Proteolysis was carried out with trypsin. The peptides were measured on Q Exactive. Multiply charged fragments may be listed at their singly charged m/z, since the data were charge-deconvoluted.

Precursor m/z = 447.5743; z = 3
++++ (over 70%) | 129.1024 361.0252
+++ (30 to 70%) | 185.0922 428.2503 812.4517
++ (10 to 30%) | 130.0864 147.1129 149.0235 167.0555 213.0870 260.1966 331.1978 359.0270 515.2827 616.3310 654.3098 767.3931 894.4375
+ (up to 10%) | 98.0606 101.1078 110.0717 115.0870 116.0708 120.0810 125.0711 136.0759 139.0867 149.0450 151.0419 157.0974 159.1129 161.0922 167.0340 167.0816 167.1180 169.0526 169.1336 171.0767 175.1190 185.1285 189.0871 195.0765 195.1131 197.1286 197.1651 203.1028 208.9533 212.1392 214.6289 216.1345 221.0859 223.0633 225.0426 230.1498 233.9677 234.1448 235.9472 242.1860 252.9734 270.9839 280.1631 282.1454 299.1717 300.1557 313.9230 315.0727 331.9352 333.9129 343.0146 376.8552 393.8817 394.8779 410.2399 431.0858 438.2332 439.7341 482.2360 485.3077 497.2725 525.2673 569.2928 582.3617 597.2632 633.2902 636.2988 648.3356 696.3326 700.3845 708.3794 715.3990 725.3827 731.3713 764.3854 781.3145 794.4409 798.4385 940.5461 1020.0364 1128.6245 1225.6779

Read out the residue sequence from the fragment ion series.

The precursor at m/z 447.5743, charge 3+, has a neutral mass of 1339.701 Da.

y ladder, starting at 19.018 for water plus a proton, read from the C-terminus:
y1 147.1129: +128.0951 = K
y2 234.1448: +87.0319 = S
y3 331.1978: +97.0530 = P
y4 428.2503: +97.0525 = P
y5 515.2827: +87.0324 = S
y6 616.3310: +101.0483 = T
y7 715.3990: +99.0680 = V
y8 812.4517: +97.0527 = P
y9 940.5461: +128.0944 = K
y11 1128.6245: +188.0784 = a mass that would fit G + M, or S + T
y12 1225.6779: +97.0534 = P
Last y -> MH+ (whole peptide): 115.03 = D

b ladder (N-terminus first), start = proton (1.007):
b2 213.0870: +212.0797 = a mass that would fit D + P
b 725.3827: +512.2957 = an unread stretch

Reading, N- to C-terminus: DP[188.0784]KPVTSPPSK (unresolved stretches are given as masses).

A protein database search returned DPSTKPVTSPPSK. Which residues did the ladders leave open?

188.0784: ST, 188.080 by calculation
Its calculated mass is 1339.698 Da, and the precursor gives 1339.701.

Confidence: near certain
Interpreted peaks: {"immonium K": 101.1078, "y1-18": 129.1024, "y1-17": 130.0864, "y1": 147.1129, "y3-18(2+)": 157.0974, "a2": 185.0922, "b2-18": 195.0765, "b2": 213.0870, "y4(2+)": 214.6289, "y2-18": 216.1345, "y2": 234.1448, "internal SPP": 282.1454, "y6-17(2+)": 300.1557, "y3": 331.1978, "y4-18": 410.2399, "y4": 428.2503, "y5-18": 497.2725, "y5": 515.2827, "y6": 616.3310, "y7": 715.3990, "b7": 725.3827, "y8-18": 794.4409, "y8": 812.4517, "y9": 940.5461, "y11": 1128.6245, "y12": 1225.6779}